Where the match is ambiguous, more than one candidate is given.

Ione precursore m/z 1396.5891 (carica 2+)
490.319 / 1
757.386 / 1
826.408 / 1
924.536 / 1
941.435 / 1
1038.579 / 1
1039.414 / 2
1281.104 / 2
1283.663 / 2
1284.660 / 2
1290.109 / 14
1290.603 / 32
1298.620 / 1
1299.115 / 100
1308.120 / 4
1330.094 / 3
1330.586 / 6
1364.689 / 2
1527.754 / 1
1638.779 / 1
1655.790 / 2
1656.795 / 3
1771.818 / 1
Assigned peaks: y2 +NK(+229.16) at 490.32, y6 at 924.54, y7 +N at 1038.58, y9 +NM at 1283.66, y12 +ENE at 1655.79, y12-NH3 at 1638.78, b5-H3PO4 at 757.39, b7-H3PO4 at 1039.41, y9 isotope at 1284.66, y12 isotope at 1656.80
Proposed peptides:
1) (+229.16)-NVNMS(+79.97)S(+79.97)DENENMNSSFINK(+229.16): very likely, 90%
Modified residues: a TMT 6/10/11-plex tag on the N-terminus, phosphorylation on S5, phosphorylation on S6 and a TMT 6/10/11-plex tag on K19
Formula: C102[13C]8H178N28[15N]2O46P2S2
Precursor error: -0.0 ppm
Cleavages seen: 5 of 18
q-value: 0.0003
Measured neutral mass: 2791.164 Da
Order taken from the database: N1-D7, E8-E10, N11-M12, S14-I17, N18-K19

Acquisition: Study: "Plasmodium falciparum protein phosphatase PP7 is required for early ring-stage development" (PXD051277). Organism of origin: Plasmodium falciparum 3D7. Experimental condition: strain: 3D7 DiCre PP7-HA:loxP; material: schizonts (saponin-lysed parasite pellet); medium: RPMI 1640 with Albumax II in human erythrocytes; extract: SMOAC phosphopeptide enrichment, basic reversed-phase fractionation; tmt channels: vehicle (DMSO) vs rapamycin-induced PP7 disruption, 5 each; fraction: fraction 4. Proteins were cut into peptides with trypsin. Mass spectrometer: Orbitrap Eclipse. Fragmentation method: CID.